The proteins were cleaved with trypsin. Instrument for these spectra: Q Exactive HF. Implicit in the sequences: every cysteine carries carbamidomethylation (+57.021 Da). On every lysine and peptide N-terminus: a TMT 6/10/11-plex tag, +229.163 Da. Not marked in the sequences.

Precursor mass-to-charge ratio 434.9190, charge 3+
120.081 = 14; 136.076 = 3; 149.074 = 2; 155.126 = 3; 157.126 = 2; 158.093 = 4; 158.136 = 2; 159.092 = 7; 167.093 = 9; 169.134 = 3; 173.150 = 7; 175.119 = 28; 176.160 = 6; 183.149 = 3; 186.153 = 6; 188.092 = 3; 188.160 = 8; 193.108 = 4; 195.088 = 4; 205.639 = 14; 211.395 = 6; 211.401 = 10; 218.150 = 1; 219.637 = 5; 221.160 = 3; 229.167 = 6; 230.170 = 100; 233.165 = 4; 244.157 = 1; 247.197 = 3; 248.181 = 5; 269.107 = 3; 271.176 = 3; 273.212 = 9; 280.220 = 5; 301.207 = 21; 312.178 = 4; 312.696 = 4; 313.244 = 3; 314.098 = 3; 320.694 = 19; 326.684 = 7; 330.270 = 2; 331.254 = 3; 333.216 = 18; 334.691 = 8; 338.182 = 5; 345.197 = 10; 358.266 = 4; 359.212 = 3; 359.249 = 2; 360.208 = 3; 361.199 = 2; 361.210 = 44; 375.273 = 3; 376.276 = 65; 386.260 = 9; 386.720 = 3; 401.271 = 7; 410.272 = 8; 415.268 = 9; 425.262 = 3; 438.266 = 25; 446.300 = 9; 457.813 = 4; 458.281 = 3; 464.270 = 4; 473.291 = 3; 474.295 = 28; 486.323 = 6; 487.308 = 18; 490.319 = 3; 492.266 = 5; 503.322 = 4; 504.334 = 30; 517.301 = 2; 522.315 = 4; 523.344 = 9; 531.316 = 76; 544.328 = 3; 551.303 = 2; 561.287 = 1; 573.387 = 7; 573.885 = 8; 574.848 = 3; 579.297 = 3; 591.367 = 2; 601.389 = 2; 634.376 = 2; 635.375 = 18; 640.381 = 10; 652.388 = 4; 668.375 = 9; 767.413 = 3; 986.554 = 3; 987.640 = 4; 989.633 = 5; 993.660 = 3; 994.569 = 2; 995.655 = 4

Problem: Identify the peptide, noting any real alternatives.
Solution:
1) MIGHMQK (0.99)

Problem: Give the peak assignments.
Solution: {"y1 +K": 376.28, "y2 +Q": 504.33, "y3 +M": 635.38, "y4 2+ +H": 386.72, "b1 +M": 361.21, "b2 +I": 474.30, "b3 +G": 531.32, "b4 +H": 668.38, "b4 2+": 334.69, "y1-H2O": 358.27, "y1-NH3": 359.25, "y2-H2O": 486.32, "y2-NH3": 487.31, "y2-NH3 2+": 244.16, "a1": 333.22, "a2": 446.30, "a3": 503.32, "a4": 640.38, "tag ion": 230.17}

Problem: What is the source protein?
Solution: Alanine--glyoxylate aminotransferase (Agxt, O35423), residues 67 to 73.

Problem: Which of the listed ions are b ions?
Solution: b1, b2, b3 and b4.

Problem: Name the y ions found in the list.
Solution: y1, y2, y3 and y4.